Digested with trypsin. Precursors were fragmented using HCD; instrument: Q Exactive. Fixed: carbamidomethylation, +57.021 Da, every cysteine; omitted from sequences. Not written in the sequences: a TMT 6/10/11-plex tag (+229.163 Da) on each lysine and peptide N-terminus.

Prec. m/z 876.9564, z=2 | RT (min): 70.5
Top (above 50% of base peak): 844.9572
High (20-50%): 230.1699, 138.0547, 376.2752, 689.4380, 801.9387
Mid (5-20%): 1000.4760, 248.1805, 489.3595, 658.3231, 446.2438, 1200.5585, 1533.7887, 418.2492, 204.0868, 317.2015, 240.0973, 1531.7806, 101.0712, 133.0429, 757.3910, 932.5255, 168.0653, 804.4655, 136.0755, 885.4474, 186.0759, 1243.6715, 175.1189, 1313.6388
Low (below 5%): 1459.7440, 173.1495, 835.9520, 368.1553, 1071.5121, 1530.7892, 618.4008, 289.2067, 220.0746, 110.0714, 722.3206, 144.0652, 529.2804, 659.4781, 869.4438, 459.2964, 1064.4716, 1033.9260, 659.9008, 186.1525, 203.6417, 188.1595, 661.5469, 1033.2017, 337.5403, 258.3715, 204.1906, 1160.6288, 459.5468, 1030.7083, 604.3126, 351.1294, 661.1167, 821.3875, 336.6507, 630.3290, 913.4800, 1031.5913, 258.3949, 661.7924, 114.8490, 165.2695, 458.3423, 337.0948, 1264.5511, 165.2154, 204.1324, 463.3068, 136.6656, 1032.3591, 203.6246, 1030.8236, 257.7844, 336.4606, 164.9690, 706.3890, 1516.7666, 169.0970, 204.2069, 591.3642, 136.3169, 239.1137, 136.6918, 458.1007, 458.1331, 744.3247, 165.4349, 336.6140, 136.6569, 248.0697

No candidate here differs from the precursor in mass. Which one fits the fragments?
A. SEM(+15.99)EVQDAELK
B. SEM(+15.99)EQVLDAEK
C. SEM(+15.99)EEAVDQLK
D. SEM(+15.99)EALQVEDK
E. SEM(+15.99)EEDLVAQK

(A)
Matched b and y fragment ions: 14 for A, 7 for B, 8 for C, 6 for D and 6 for E.

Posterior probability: 0.99
Peak identities:
844.96 → prec-CH4SO++
230.17 → intact tag
376.28 → y1
689.44 → y4
1000.48 → b7-CH4SO
489.36 → y2
658.32 → b4-CH4SO
446.24 → b2
1200.56 → b9-CH4SO
418.25 → a2
317.20 → b1
101.07 → imm(Q)
757.39 → b5-CH4SO
932.53 → y6
804.47 → y5
885.45 → b6-CH4SO
1243.67 → y9-CH4SO
1313.64 → b10-CH4SO
1071.51 → b8-CH4SO
618.40 → y3
289.21 → a1
722.32 → b4
529.28 → b3-CH4SO
1064.47 → b7
1160.63 → y8
821.39 → b5
1031.59 → y7
1264.55 → b9